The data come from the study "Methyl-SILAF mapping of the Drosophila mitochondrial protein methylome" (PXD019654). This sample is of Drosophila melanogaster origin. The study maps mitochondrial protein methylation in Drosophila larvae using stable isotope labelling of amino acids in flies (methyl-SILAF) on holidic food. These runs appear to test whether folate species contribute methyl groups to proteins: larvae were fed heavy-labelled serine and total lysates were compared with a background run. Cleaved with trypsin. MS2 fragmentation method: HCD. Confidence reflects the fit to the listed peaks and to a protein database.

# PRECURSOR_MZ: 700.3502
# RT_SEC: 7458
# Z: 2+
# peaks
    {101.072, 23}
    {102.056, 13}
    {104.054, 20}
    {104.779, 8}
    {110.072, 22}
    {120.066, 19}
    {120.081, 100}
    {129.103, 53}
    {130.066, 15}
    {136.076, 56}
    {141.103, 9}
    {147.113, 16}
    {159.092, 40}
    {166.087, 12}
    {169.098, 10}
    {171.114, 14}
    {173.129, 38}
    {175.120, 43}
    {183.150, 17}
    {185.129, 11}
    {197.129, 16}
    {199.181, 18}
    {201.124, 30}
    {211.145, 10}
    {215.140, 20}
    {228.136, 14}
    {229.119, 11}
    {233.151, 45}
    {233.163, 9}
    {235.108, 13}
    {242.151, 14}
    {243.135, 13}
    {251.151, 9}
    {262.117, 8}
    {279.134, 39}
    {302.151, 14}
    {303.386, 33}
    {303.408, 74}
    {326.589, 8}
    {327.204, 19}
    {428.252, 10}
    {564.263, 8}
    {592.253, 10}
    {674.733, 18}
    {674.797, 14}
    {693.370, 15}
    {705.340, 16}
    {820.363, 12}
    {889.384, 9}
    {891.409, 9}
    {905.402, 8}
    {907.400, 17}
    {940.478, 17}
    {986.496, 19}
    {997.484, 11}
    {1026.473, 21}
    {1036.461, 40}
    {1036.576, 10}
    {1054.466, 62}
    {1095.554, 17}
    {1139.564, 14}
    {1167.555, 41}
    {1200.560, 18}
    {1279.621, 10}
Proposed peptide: YQYHLDSFIIT
Est. probability: 99%
Modified residues: none | Calculated mass: 1398.6820 Da | Precursor error: +2.8 ppm | Share of listed intensity explained: 40% | Backbone bonds with an ion: 7 of 10 | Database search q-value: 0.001 | Specificity: one end was not made by the enzyme | Order not shown by the fragments: Y1-H4
Annotation:
ion	m/z
Q immonium	101.072
y1-H2O	102.056
H immonium	110.072
y1	120.066
F immonium	120.081
Y immonium	136.076
y2-H2O	215.140
y2	233.151
a4	564.263
b4	592.253
b5	705.340
b6	820.363
b7-H2O	889.384
b7	907.400
a8	1026.473
b8-H2O	1036.461
b8	1054.466
a9	1139.564
b9	1167.555